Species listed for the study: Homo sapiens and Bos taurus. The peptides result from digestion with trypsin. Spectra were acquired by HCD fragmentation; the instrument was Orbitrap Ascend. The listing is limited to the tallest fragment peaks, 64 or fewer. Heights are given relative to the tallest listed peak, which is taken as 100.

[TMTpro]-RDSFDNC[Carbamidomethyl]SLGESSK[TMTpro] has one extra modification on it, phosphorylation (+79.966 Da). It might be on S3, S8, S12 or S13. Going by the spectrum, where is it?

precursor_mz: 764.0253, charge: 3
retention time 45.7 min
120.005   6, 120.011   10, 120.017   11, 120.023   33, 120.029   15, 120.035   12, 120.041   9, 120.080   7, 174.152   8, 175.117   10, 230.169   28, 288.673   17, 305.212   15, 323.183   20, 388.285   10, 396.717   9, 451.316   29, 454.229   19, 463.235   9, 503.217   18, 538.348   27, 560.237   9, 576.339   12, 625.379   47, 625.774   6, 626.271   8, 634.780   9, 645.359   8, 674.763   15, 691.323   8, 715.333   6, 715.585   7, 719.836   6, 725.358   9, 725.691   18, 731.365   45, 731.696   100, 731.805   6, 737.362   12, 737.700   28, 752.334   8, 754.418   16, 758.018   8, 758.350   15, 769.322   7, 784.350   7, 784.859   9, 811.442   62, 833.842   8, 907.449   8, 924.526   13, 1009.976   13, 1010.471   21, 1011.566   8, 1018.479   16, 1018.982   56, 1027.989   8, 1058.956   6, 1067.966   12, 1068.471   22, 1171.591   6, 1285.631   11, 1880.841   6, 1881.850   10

A modification at S3 accounts for b5 2+ at 503.217, b6 2+ at 560.237 and y9 at 1285.631, whereas one at S8 does not. S3 fits b5 2+ at 503.217, y3 at 625.379 and y5 at 811.442; the alternative, S12, fails to. Placement on S3 fits y2 at 538.348, y3 at 625.379 and y5 at 811.442; placement on S13 does not. The position is S3, as in [TMTpro]-RDS[Phospho]FDNC[Carbamidomethyl]SLGESSK[TMTpro].

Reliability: 99%
Labelled peaks: 120.080 -> Imm-F; 288.673 -> b2 2+; 305.212 -> intact tag; 323.183 -> b3-H3PO4 2+; 396.717 -> b4-H3PO4 2+; 451.316 -> y1; 454.229 -> b5-H3PO4 2+; 503.217 -> b5 2+; 538.348 -> y2; 560.237 -> b6 2+; 576.339 -> b2; 625.379 -> y3; 634.780 -> b8-H3PO4 2+; 645.359 -> b3-H3PO4; 674.763 -> b8-H2O 2+; 691.323 -> b9-H3PO4 2+; 715.333 -> a3; 719.836 -> b10-H3PO4 2+; 731.365 -> precursor-H3PO4 3+; 731.696 -> precursor-H3PO4 3+ iso1; 731.805 -> b9-NH3 2+; 754.418 -> y4; 758.018 -> precursor-H2O 3+; 758.350 -> precursor-NH3 3+; 784.350 -> b11-H3PO4 2+; 811.442 -> y5; 907.449 -> b5-H3PO4; 924.526 -> y6; 1011.566 -> y7; 1171.591 -> y8; 1285.631 -> y9